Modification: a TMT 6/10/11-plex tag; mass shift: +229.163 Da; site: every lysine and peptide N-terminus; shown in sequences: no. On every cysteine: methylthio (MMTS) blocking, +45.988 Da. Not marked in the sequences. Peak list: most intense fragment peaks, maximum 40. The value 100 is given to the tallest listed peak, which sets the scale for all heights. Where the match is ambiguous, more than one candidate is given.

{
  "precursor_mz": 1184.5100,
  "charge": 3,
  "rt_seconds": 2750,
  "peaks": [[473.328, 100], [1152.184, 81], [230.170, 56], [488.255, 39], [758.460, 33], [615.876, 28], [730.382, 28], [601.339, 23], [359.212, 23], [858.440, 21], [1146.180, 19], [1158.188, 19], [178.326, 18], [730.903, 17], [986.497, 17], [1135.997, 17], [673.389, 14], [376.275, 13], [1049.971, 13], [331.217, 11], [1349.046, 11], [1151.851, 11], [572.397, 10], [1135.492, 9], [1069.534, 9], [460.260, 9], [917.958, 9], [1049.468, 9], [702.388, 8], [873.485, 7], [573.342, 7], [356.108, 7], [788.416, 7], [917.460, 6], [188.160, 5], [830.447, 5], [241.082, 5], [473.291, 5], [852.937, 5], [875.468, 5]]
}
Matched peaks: 376.275 -> y1 +K; 473.328 -> y2 +P; 572.397 -> y3 +V; 758.460 -> y5 +GE; 873.485 -> y6 +D; 615.876 -> y7 2+ +K; 673.389 -> y8 2+ +D; 730.903 -> y9 2+ +D; 788.416 -> y10 2+ +D; 852.937 -> y11 2+ +E; 917.460 -> y12 2+ +E; 1049.468 -> y14 2+ +CD; 1135.492 -> y16 2+ +GD; 359.212 -> b1 +E; 488.255 -> b2 +E; 601.339 -> b3 +L; 730.382 -> b4 +E; 858.440 -> b5 +Q; 986.497 -> b6 +Q; 1069.534 -> b7-H3PO4; 331.217 -> a1; 460.260 -> a2; 573.342 -> a3; 702.388 -> a4; 830.447 -> a5; 1151.851 -> prec-H3PO4 3+; 473.291 -> internal DK; 230.170 -> whole tag; 917.958 -> y12 2+ isotope; 1049.971 -> y14 2+ isotope; 1135.997 -> y16 2+ isotope
Best match: EELEQQT[+79.9663]DGDCDEEDDDKDGEVPK
Posterior probability: 99%
Next best: none
PTMs: phosphorylation on T7; Monoisotopic mass: 3550.5097 Da; Precursor error: -0.4 ppm; Bond coverage: 19 of 23; Protein match: Translocation protein SEC62 (Sec62, Q8BU14); Residues: 369-392; Organism: Mus musculus; Order taken from the database: T7-D8, G9-D10, C11-D12, G20-E21

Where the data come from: The sample material stems from Mus musculus. Experimental condition: strain: C57BL/6J; material: quadriceps muscle; extract: TiO2 phosphopeptide enrichment (acetyl-lysine flow-through); sex: male; mixed groups: young, aged, aged + Corylin, pooled reference. Enzyme: trypsin. The experiment used Orbitrap Fusion Lumos as its mass spectrometer.